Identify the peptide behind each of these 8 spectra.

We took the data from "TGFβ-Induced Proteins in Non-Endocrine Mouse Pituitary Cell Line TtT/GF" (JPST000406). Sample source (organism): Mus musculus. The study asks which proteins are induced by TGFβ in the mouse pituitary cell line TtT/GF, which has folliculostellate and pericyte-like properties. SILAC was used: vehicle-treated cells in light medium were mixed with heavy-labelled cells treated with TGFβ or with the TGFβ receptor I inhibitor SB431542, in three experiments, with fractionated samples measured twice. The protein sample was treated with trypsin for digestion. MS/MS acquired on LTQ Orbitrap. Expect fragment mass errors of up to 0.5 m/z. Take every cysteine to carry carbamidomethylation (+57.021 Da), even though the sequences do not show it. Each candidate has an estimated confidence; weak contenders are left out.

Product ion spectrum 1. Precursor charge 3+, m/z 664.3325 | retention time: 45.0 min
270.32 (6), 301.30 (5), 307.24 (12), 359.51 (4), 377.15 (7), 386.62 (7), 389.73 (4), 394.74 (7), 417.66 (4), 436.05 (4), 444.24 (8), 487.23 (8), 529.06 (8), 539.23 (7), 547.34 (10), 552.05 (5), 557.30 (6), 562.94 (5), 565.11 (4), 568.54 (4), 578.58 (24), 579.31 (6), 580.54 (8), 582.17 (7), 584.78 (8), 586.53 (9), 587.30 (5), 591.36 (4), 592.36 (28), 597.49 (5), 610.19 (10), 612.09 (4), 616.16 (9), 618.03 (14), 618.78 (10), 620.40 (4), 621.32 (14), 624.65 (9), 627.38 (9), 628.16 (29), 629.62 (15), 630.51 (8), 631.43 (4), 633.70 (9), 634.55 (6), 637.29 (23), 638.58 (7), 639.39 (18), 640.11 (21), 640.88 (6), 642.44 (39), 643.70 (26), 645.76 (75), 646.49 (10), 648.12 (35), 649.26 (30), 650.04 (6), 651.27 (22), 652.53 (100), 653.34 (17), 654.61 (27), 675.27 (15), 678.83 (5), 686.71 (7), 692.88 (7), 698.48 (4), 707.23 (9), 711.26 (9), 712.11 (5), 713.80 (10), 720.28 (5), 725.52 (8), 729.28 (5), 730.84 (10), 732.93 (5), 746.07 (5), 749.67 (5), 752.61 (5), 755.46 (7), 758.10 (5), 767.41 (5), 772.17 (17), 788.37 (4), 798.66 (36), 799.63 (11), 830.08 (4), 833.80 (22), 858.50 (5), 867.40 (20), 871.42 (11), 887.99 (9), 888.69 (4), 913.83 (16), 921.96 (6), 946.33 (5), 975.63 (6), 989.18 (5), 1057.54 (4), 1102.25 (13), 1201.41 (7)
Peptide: EQHGLQLQGEVSQLHCK (very likely)
Modifications: only the fixed ones; Formula: C83H135N27O28S; Precursor error: +3.3 ppm
Ions assigned: 307.24: y2; 377.15: b3-H2O; 444.24: y3; 547.34: b5-H2O; 557.30: y4; 675.27: b6-H2O; 713.80: y12++; 772.17: y6; 788.37: b7-H2O; 798.66: y14++; 867.40: y15++; 871.42: y7; 1057.54: y9

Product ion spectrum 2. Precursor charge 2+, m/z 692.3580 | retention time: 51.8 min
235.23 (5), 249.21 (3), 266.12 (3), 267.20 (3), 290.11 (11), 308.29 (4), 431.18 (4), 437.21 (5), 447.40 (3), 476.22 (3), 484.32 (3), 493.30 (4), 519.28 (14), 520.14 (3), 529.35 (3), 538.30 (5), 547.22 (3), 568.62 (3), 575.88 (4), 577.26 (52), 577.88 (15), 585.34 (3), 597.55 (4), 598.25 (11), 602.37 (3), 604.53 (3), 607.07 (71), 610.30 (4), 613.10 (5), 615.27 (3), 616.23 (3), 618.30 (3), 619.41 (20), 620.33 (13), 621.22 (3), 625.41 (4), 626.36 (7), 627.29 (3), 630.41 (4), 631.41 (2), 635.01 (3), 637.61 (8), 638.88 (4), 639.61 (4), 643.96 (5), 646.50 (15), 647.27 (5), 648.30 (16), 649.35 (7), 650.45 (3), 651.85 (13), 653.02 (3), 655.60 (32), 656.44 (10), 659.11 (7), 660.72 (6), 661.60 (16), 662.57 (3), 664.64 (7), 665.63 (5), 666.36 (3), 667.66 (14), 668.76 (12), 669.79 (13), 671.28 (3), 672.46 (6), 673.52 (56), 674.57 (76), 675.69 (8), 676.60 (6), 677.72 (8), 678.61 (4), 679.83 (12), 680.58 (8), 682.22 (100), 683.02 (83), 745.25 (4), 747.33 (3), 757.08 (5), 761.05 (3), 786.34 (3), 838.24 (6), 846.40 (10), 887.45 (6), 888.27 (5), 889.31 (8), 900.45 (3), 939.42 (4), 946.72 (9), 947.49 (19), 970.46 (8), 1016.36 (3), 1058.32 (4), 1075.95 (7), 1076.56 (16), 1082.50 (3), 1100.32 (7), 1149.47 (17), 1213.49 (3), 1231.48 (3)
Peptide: GIHETTFNSIMK(+6) (near certain)
Modifications: a heavy SILAC label on K12; Formula: C54[13C]6H96N16O19S; Precursor error: +4.0 ppm
Ions assigned: 266.12: y2-H2O; 267.20: y2-NH3; 290.11: b3-H2O; 308.29: b3; 437.21: b4; 484.32: y4; 538.30: b5; 598.25: y5; 607.07: y10++; 786.34: b7; 846.40: y7; 900.45: b8; 947.49: y8; 970.46: b9-NH3; 1076.56: y9; 1082.50: b10-H2O; 1231.48: b11

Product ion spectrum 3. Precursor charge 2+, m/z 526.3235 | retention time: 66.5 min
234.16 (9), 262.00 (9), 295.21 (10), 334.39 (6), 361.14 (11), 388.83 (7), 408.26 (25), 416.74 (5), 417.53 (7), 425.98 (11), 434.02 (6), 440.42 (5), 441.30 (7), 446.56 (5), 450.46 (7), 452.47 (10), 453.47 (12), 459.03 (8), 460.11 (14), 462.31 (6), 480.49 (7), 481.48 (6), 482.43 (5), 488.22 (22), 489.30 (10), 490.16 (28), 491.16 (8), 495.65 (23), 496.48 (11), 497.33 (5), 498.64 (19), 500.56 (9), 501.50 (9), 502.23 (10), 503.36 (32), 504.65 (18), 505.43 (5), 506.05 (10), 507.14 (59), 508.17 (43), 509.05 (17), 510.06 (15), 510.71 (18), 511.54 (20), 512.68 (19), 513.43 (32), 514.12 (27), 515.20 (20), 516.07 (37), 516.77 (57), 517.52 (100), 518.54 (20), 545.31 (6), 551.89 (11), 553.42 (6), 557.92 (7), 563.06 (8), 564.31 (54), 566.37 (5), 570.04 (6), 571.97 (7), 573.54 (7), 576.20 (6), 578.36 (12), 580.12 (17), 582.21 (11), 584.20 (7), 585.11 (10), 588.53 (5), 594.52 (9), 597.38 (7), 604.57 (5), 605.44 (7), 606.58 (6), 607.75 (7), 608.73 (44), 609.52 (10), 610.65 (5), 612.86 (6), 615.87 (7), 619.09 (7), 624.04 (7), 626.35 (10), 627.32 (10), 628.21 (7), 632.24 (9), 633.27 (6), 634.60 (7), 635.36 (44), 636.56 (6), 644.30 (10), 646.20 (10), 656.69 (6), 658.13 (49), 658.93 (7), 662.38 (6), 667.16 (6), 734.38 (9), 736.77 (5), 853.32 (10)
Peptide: LGFVAGVINR(+6) (near certain)
Modifications: a heavy SILAC label on R10; Formula: C42[13C]6H80N14O12; Precursor error: +4.1 ppm; Species: Mus musculus
Ions assigned: 295.21: y2; 408.26: y3; 488.22: b5; 507.14: y4; 517.52: p-H2O++; 545.31: b6; 564.31: y5; 626.35: b7-H2O; 635.36: y6; 644.30: b7; 734.38: y7

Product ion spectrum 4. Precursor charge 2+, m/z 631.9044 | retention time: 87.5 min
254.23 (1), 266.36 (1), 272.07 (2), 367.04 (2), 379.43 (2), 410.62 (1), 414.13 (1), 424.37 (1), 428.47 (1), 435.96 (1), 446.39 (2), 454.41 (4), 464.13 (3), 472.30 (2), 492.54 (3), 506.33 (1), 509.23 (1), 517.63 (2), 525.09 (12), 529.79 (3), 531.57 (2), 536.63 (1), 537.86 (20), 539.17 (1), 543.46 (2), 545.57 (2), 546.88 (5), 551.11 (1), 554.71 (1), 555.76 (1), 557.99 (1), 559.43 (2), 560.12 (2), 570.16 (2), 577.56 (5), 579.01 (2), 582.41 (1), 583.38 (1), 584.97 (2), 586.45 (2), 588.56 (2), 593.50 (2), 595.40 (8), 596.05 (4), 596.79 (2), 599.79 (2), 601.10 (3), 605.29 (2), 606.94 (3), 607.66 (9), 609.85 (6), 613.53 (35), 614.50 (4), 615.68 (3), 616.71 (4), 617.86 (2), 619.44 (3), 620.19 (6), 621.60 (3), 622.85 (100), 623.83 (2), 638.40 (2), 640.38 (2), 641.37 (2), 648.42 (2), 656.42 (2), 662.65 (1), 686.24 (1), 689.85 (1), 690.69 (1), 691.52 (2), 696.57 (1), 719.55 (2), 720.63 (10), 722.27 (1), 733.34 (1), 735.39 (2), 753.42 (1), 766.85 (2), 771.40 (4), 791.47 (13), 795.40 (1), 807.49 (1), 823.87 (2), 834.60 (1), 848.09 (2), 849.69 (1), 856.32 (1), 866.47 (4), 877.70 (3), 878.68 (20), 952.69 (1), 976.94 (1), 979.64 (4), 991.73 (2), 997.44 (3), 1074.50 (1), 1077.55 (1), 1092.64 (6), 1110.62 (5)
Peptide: LGTLSALDILIK(+6) (near certain)
Modifications: a heavy SILAC label on K12; Formula: C52[13C]6H105N13O17; Precursor error: -0.8 ppm; Species: Mus musculus
Ions assigned: 367.04: b4-H2O; 379.43: y3; 454.41: b5-H2O; 525.09: b6-H2O; 537.86: y10-H2O++; 607.66: y5; 622.85: p-H2O++; 638.40: b7-H2O; 720.63: y6; 771.40: b8; 791.47: y7; 866.47: b9-H2O; 878.68: y8; 979.64: b10-H2O; 991.73: y9; 997.44: b10; 1110.62: b11

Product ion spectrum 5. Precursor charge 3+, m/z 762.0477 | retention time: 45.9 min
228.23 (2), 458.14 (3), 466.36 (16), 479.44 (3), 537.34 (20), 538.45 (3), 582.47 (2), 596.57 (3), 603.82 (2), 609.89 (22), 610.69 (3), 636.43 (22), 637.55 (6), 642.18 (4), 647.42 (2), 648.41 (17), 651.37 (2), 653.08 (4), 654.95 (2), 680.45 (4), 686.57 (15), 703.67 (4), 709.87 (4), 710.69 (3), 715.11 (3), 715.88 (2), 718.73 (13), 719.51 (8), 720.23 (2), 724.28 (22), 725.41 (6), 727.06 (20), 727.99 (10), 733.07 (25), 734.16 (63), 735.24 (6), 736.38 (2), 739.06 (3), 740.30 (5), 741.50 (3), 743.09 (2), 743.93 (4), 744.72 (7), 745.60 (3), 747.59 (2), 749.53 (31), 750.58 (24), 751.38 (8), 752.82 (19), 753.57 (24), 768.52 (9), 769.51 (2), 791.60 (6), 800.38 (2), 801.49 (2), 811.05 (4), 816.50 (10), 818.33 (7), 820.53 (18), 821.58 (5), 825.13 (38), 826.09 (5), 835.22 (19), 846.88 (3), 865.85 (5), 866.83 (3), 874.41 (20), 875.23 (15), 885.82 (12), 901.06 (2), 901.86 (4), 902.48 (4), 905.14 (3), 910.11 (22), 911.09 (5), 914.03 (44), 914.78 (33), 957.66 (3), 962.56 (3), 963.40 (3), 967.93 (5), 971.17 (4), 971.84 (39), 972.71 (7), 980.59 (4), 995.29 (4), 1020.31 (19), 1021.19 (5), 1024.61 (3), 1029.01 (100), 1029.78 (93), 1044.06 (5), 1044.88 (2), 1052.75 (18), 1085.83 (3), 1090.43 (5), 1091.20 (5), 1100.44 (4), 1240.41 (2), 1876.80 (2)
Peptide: NIDDGTSDR(+6)PYSHALVAGIDR(+6) (near certain)
Modifications: a heavy SILAC label on R9 and a heavy SILAC label on R21; Formula: C83[13C]12H150N30O35; Precursor error: -3.1 ppm; Species: Mus musculus
Ions assigned: 228.23: b2; 458.14: b4; 466.36: y4; 479.44: y9++; 537.34: y5; 538.45: y5 iso1; 609.89: y17+++; 636.43: y6; 637.55: y6 iso1; 648.41: y18+++; 653.08: y12++; 686.57: y19+++; 733.07: b13++; 734.16: y13++; 749.53: y7; 768.52: b14++; 791.60: y14++; 800.38: b8-H2O; 818.33: b8; 820.53: y8; 821.58: y8 iso1; 825.13: b15++; 835.22: y15++; 874.41: b16++; 885.82: y16++; 910.11: b17++; 914.03: y17++; 957.66: y9; 971.84: y18++; 980.59: b9; 1020.31: y19-H2O++; 1029.01: y19++; 1052.75: b20++; 1085.83: y20++

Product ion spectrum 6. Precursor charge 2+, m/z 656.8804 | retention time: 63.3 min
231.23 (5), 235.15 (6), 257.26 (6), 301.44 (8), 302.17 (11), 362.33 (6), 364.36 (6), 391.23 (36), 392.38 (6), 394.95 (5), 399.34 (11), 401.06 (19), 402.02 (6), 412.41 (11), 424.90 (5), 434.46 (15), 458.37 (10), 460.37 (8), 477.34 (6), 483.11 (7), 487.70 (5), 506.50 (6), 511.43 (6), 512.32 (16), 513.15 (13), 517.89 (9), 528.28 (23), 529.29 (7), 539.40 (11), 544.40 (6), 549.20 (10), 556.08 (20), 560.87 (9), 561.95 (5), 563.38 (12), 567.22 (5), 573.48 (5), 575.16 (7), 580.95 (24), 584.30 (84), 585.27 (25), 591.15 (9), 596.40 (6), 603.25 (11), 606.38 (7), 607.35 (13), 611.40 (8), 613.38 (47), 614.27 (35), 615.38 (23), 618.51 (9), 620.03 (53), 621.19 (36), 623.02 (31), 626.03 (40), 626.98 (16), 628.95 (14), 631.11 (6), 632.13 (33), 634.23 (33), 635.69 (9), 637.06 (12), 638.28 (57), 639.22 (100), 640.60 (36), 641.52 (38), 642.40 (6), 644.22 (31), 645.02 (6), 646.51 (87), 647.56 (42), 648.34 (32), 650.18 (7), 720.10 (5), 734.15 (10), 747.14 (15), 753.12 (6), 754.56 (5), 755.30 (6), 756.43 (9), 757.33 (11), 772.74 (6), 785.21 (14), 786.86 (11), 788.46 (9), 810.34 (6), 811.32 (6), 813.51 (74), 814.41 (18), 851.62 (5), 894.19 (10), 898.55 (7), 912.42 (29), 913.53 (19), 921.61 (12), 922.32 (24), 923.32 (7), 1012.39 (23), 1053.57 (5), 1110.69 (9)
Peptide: AMVVVGDLHPLR(+6) (near certain)
Modifications: a heavy SILAC label on R12; Formula: C52[13C]6H99N17O15S; Precursor error: +2.6 ppm; Species: Mus musculus
Ions assigned: 302.17: b3; 391.23: y3; 392.38: y3 iso1; 401.06: b4; 402.02: b4 iso1; 528.28: y4; 539.40: b6-H2O; 556.08: y10++; 641.52: y5; 642.40: y5 iso1; 756.43: y6; 785.21: b8; 813.51: y7; 814.41: y7 iso1; 912.42: y8; 913.53: y8 iso1; 922.32: b9; 923.32: b9 iso1; 1110.69: y10

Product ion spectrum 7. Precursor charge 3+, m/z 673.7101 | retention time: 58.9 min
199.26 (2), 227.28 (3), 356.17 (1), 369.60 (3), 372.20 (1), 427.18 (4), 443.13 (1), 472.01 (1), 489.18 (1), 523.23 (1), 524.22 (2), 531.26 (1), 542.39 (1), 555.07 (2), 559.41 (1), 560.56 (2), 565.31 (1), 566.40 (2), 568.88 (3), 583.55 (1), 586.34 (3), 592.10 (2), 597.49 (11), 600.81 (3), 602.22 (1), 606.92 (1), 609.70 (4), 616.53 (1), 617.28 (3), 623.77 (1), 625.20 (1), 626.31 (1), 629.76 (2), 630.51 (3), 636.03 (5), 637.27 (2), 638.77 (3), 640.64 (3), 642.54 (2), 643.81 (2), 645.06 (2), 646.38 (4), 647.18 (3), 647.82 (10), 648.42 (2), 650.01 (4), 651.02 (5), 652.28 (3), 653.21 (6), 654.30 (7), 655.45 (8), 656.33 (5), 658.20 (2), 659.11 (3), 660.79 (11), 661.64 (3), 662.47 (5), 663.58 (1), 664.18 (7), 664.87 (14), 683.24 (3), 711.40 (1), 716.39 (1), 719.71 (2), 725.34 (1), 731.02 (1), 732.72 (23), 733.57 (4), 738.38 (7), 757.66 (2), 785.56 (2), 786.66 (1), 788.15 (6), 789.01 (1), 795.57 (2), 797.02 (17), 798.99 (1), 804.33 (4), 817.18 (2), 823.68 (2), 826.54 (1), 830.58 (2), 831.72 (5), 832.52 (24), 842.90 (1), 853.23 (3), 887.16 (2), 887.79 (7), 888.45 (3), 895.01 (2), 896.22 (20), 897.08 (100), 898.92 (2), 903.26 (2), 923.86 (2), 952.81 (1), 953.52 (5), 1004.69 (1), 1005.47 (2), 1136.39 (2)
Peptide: LLEAQVATGGIIDPVHSHR(+6) (near certain)
Modifications: a heavy SILAC label on R19; Formula: C82[13C]6H145N27O27; Precursor error: +4.0 ppm; Species: Mus musculus
Ions assigned: 227.28: b2; 524.22: y4-H2O; 568.88: y10++; 597.49: y11++; 647.82: y12++; 654.30: b6; 732.72: y14++; 738.38: y6; 797.02: y15++; 832.52: y16++; 897.08: y17++; 953.52: y18++

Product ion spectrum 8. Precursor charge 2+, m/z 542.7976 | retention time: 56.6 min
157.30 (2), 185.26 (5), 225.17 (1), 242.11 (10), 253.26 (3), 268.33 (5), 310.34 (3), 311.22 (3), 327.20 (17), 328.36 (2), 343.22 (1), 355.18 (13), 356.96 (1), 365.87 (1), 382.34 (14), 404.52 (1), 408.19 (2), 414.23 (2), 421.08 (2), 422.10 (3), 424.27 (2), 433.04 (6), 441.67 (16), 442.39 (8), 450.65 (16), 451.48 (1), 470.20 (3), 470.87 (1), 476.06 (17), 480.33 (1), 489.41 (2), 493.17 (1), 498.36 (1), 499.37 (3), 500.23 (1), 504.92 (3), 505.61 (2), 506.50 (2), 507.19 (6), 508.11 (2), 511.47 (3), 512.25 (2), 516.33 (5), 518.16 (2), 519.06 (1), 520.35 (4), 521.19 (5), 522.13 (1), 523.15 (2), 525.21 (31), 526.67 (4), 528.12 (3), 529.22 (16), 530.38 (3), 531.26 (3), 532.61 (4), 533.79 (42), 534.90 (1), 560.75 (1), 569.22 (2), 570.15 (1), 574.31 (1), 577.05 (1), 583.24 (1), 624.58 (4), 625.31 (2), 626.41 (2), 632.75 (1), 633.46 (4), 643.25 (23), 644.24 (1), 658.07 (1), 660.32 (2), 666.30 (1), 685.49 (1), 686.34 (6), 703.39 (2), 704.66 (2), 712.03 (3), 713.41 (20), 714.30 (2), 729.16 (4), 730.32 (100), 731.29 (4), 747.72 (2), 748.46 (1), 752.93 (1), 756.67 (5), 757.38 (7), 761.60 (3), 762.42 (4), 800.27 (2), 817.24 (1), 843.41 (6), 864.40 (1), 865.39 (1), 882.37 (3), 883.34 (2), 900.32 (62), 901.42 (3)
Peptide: ALGLSNFNSR(+6) (near certain)
Modifications: a heavy SILAC label on R10; Formula: C40[13C]6H75N15O15; Precursor error: +3.5 ppm; Species: Mus musculus
Ions assigned: 242.11: b3; 327.20: a4; 355.18: b4; 382.34: y3; 414.23: a5; 424.27: b5-H2O; 441.67: y8-H2O++; 450.65: y8++; 529.22: y4; 530.38: y4 iso1; 533.79: p-H2O++; 643.25: y5; 644.24: y5 iso1; 686.34: b7-NH3; 703.39: b7; 730.32: y6; 731.29: y6 iso1; 843.41: y7; 882.37: y8-H2O; 883.34: y8-H2O iso1; 900.32: y8; 901.42: y8 iso1